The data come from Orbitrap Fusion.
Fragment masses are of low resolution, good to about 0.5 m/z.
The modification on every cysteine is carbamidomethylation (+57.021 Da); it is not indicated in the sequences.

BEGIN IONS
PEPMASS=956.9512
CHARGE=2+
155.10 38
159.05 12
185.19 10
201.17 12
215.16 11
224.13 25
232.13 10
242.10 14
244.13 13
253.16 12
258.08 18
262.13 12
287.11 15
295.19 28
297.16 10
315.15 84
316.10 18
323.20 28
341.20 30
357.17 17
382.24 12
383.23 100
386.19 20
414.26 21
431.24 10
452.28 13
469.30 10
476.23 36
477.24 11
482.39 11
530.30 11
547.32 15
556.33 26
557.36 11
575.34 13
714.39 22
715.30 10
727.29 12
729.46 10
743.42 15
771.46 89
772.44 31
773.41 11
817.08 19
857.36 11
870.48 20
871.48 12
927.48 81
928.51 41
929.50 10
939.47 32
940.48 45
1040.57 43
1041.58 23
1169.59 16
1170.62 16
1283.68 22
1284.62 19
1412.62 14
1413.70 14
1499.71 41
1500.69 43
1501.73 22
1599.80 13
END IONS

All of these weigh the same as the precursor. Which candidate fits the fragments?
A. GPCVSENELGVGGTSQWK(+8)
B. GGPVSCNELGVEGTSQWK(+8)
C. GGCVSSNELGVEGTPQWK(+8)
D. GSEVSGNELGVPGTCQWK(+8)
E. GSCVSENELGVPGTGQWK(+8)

Answer: A
Ion types: b and y; matched: 15 for A, 6 for B, 5 for C, 7 for D and 4 for E.

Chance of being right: 0.99
Assigned peaks: 155.10 y1 or b2, 159.05 W immonium, 287.11 a3, 297.16 b3-H2O, 315.15 b3, 323.20 y2-H2O, 341.20 y2, 386.19 a4, 414.26 b4, 452.28 y3-NH3, 469.30 y3, 556.33 y4, 557.36 y4 iso1, 714.39 y6, 715.30 y6 iso1, 727.29 b7-NH3, 771.46 y7, 772.44 y7 iso1, 870.48 y8, 871.48 y8 iso1, 927.48 y9, 928.51 y9 iso1, 1040.57 y10, 1041.58 y10 iso1, 1169.59 y11, 1283.68 y12, 1284.62 y12 iso1, 1412.62 y13, 1413.70 y13 iso1, 1499.71 y14, 1500.69 y14 iso1